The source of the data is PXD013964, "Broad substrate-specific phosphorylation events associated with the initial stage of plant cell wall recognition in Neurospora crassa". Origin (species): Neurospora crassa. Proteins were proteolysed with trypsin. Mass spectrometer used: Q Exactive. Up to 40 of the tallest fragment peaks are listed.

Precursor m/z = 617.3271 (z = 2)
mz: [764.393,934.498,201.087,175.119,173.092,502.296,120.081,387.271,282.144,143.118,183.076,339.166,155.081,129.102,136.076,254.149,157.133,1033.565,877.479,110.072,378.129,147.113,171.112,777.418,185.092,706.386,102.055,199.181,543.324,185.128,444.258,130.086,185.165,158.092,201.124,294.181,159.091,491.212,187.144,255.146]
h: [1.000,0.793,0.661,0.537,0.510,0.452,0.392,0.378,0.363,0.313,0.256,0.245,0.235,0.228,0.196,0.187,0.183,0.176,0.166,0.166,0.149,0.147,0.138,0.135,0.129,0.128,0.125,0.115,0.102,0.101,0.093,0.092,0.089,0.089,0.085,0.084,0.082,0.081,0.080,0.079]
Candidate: EAVGIFDDLVR
Posterior probability: 0.99
Mods: none | Molecular formula: C55H88N14O18 | Calculated mass: 1232.6401 Da | Precursor error: -0.4 ppm | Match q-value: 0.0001 | Species: Neurospora crassa
Marked peaks: 175.119 is y1, 387.271 is y3, 502.296 is y4, 764.393 is y6, 877.479 is y7, 934.498 is y8, 1033.565 is y9, 201.087 is b2, 158.092 is y1-17, 183.076 is b2-18, 282.144 is b3-18, 339.166 is b4-18, 102.055 is a1, 173.092 is a2, 143.118 is internal AV-28, 171.112 is internal AV, 378.129 is internal FDD, 491.212 is internal IFDD, 120.081 is F immonium